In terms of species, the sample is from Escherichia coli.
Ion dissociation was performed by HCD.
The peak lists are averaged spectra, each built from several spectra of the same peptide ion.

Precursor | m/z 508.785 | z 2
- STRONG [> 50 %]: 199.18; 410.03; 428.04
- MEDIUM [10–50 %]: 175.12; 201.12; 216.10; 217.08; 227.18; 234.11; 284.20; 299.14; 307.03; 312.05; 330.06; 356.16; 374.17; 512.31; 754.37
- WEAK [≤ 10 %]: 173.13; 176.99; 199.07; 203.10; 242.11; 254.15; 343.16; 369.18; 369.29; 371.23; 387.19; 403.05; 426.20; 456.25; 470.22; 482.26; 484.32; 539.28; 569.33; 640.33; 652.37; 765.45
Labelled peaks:
234.11 y2 +TN
227.18 b2 +II
284.20 b3 +G
512.31 b5 +ID
216.10 y2-H2O
217.08 y2-NH3
374.17 y4-H2O
765.45 b8-H2O
199.18 a2
484.32 a5
387.19 int. DLGT
ID: IIGIDLGTTN
Confidence: fairly high, 90%
Elemental formula: C44H77N11O16 | Theoretical neutral mass: 1015.5550 Da | Bonds covered: 4 of 9 | Source protein: Chaperone protein DnaK (dnaK, P0A6Y8) | Protein positions: 4-13 | Taxon: Escherichia coli